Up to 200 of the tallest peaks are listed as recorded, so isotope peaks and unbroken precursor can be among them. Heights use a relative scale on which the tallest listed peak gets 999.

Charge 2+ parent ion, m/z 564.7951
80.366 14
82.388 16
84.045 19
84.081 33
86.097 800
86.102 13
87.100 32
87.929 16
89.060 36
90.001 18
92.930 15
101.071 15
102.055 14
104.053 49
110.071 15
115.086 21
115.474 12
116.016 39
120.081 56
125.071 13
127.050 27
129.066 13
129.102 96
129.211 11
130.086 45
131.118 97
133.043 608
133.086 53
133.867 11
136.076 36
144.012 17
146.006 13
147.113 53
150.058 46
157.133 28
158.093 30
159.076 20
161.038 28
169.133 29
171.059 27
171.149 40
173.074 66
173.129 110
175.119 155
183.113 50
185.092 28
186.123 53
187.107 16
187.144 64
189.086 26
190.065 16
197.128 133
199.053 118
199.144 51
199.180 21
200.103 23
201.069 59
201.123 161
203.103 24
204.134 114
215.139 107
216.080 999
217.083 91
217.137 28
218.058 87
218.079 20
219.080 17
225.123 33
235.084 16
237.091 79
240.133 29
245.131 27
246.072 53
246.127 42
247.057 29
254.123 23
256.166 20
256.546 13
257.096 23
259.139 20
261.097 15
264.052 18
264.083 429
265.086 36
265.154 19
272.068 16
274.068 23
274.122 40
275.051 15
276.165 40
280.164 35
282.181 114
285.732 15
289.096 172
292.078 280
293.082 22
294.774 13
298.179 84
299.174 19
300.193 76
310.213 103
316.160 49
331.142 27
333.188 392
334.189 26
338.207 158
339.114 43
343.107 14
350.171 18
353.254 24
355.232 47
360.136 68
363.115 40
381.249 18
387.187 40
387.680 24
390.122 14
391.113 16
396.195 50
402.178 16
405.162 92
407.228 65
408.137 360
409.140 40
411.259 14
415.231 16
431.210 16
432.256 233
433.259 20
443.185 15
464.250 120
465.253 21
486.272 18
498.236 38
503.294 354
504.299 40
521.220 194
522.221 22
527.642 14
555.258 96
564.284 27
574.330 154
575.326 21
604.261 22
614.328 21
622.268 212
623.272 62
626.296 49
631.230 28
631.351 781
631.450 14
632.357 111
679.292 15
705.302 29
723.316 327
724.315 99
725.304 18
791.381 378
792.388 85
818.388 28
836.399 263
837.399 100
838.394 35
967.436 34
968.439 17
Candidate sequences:
1) [Gln->pyro-Glu]-QLLC[Carbamidomethyl]GAAVGTR, 99%
Theoretical neutral mass: 1127.5757 Da; Error: -0.1 ppm; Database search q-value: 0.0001; Measured neutral mass: 1127.576 Da
Matched peaks: {"84.045": "a1", "86.097": "imm L/I", "87.100": "imm L/I 13C", "101.071": "imm Q", "133.043": "imm C(cam)", "158.093": "y1-NH3", "175.119": "y1", "197.128": "a2", "200.103": "int(GAA)", "225.123": "b2", "259.139": "y2-NH3", "276.165": "y2", "289.096": "int(C[Carbamidomethyl]GA)", "299.174": "int(GAAV)", "310.213": "a3", "316.160": "y3-NH3", "331.142": "int(LC[Carbamidomethyl]G)", "333.188": "y3", "334.189": "y3 13C", "338.207": "b3", "360.136": "int(C[Carbamidomethyl]GAA)", "387.187": "y8-H2O++", "387.680": "y8-NH3++", "396.195": "y8++", "402.178": "int(LC[Carbamidomethyl]GA)", "415.231": "y4-NH3", "432.256": "y4", "433.259": "y4 13C", "486.272": "y5-NH3", "498.236": "b4", "503.294": "y5", "504.299": "y5 13C", "555.258": "b5", "574.330": "y6", "614.328": "y7-NH3", "626.296": "b6", "631.351": "y7", "632.357": "y7 13C", "791.381": "y8", "792.388": "y8 13C", "836.399": "b9-NH3", "837.399": "b9-NH3 13C"}

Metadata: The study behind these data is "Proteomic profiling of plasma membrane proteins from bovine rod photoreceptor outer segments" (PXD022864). The study covers Bos taurus and Mus musculus. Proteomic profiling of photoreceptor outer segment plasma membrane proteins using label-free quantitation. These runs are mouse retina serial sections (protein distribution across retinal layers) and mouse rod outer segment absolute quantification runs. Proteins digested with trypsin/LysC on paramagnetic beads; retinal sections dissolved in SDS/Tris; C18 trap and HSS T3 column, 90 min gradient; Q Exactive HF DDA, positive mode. Sample details: material: retina serial section; section number: 3. The proteins underwent trypsin digestion. Peptides were fragmented with HCD and the spectra were recorded on Q Exactive HF.